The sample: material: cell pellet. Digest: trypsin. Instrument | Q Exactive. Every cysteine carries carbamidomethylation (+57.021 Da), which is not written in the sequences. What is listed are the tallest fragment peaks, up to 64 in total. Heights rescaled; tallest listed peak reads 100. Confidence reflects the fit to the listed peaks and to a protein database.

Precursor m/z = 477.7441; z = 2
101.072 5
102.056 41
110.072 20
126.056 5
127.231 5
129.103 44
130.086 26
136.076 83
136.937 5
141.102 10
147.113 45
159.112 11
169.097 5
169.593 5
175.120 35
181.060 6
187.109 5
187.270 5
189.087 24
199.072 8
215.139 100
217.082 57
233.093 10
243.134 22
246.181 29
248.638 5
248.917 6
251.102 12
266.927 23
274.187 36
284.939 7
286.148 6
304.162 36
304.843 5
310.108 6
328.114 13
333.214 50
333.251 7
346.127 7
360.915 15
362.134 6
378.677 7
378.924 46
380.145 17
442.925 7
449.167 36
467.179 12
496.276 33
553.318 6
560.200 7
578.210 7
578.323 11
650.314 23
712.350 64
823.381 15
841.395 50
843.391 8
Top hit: IESEYSVK - 99%
Modified residues: none
Elemental formula: C42H67N9O16
Intensity explained: 69%
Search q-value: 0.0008
From protein: L-lactate permease (HMPREF9195_01997, A0AA87TE36)
Observed mass: 953.474 Da
Order not shown by the fragments: S3-E4
Fragment matches: 102.056 -> immonium E, 129.103 -> y1-H2O, 130.086 -> y1-NH3, 136.076 -> immonium Y, 147.113 -> y1, 159.112 -> int. SV-CO, 169.097 -> int. SV-H2O, 187.109 -> int. SV, 189.087 -> int. ES-CO, 199.072 -> int. ES-H2O, 215.139 -> a2, 217.082 -> int. ES, 233.093 -> int. YS-H2O, 243.134 -> b2, 246.181 -> y2, 251.102 -> int. YS, 304.162 -> y5-H2O^2+, 328.114 -> int. ESE-H2O, 333.214 -> y3, 346.127 -> int. ESE, 362.134 -> int. SEY-H2O, 380.145 -> int. SEY, 467.179 -> int. SEYS, 496.276 -> y4, 712.350 -> y6, 823.381 -> y7-H2O, 841.395 -> y7